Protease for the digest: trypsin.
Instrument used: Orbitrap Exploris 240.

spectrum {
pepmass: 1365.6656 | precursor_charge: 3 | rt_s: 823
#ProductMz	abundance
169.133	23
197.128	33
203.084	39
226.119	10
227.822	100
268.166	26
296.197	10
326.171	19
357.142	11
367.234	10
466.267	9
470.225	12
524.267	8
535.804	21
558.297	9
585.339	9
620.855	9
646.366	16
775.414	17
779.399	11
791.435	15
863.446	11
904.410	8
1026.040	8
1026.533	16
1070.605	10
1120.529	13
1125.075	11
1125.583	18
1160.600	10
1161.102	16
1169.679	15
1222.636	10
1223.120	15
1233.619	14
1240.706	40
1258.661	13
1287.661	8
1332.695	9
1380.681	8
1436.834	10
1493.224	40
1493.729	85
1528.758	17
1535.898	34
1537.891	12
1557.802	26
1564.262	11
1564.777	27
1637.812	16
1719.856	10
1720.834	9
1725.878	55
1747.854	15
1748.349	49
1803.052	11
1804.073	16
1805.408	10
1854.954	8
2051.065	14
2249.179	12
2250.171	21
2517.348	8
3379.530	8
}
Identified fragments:
* 904.410 = y14^2+
* 1493.224 = y26^2+
* 1528.758 = y27^2+
* 1564.262 = y28^2+
* 1637.812 = y29^2+
* 1747.854 = y31^2+
* 357.142 = b4-18
* 470.225 = b5-18
* 1493.729 = y26^2+ iso1
* 1748.349 = y31^2+ iso1
Candidates: {"DGTTLIGYFAAPESTQPVAGVIVGPEWWGRNEYTEQR": "60%", "anything else": "40%"}